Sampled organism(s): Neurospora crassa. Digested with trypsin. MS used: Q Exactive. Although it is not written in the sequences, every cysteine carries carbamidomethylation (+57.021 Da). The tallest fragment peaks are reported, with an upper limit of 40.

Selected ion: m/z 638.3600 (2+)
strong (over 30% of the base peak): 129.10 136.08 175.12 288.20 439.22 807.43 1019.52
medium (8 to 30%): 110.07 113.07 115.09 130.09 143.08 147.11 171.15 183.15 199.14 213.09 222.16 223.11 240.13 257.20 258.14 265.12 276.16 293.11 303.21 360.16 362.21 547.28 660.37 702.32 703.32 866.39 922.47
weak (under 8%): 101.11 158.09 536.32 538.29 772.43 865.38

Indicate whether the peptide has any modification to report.
None.

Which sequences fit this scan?
KKPDFIGSDIR
Confidence: 99%
Competing matches: n/a

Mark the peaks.
  101.11 a(1)
  158.09 y(1)-NH3
  175.12 y(1)
  240.13 IGS-H2O internal
  257.20 b(2)
  258.14 IGS internal
  288.20 y(2)
  360.16 PDF internal
  547.28 y(5)
  660.37 y(6)
  807.43 y(7)
  922.47 y(8)
  1019.52 y(9)

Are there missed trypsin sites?
1 left uncut: after K1.